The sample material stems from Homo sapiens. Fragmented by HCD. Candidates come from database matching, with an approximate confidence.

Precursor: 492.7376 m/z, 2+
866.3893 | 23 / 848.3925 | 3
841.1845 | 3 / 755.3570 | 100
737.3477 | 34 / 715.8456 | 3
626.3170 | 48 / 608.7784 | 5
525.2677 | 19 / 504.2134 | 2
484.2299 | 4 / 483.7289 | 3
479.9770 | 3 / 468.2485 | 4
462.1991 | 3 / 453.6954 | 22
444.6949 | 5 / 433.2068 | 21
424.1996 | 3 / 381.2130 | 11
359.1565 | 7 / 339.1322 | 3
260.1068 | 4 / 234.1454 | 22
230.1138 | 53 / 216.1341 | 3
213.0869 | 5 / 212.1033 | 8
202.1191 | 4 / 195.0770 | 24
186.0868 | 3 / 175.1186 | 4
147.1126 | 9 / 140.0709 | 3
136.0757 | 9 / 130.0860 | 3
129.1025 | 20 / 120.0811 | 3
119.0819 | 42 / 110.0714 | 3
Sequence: TQETGSFSK
Assignment confidence: near certain, 99%
Modifications: none; Monoisotopic mass: 983.4560 Da; Mass error: +4.7 ppm; From protein: N-acetylglucosamine-1-phosphodiester alpha-N-acetylglucosaminidase (NAGPA, Q9UK23); Taxon: Homo sapiens; Measured neutral mass: 983.461 Da; Order not fixed by the main ion series: T1-Q2
Peak assignments: {"755.36": "y7", "230.11": "b2", "626.32": "y6", "737.35": "y7-H2O", "866.39": "y8-NH3", "234.15": "y2", "433.21": "y8-H2O^2+", "129.10": "y1-H2O", "525.27": "y5", "381.21": "y3", "147.11": "y1", "212.10": "b2-H2O", "359.16": "b3", "213.09": "b2-NH3", "468.25": "y4", "202.12": "a2", "120.08": "Imm-F", "483.73": "parent-H2O^2+", "216.13": "y2-H2O", "130.09": "y1-NH3"}